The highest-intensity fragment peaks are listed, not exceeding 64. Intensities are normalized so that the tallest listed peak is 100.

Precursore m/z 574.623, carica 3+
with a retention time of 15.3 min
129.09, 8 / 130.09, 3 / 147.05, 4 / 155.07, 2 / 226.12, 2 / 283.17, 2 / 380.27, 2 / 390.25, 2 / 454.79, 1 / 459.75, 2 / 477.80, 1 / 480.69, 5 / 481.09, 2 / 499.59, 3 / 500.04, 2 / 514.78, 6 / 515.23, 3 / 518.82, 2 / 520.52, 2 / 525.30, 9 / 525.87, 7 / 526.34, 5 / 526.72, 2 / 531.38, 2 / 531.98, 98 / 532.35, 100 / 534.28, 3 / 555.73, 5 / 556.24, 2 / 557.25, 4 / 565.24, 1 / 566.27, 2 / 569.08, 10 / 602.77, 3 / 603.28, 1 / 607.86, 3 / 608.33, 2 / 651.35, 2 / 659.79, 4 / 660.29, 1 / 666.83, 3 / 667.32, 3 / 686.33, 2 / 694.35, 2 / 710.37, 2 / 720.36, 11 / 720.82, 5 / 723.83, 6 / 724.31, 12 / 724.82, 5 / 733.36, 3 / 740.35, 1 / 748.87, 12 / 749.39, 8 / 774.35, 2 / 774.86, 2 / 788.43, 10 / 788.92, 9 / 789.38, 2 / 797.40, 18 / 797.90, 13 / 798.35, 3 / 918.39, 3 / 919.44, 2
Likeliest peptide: GAPGPKGEGERPAQNEK (prob. 99%)
Chemical formula: C71H116N24O26
Calculated monoisotopic mass: 1720.8493 Da
Bond coverage: 10 of 16
Protein's organism: Homo sapiens
Neutral mass: 1720.847 Da
Peptide ends: one end was not made by the enzyme
Order taken from the database: G1-A2, P5-K6, G7-E8, G9-R11, P12-A13
Explained peaks: 129.09 b2, 147.05 y1, 226.12 b3, 390.25 y3, 514.78 y9^2+, 518.82 b11^2+, 532.35 y15^3+, 602.77 b13^2+, 607.86 y11^2+, 666.83 b14^2+, 686.33 y6, 694.35 b8, 720.36 y13^2+, 724.31 b15^2+, 733.36 b9-H2O, 748.87 y14^2+, 788.43 b16^2+ or y15-H2O^2+, 797.40 y15^2+

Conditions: The sample derives from Homo sapiens. enzyme=trypsin. Acquisition details: instrument Orbitrap Fusion Lumos, fragmentation HCD. Fragment masses are of low resolution, good to about 0.5 m/z.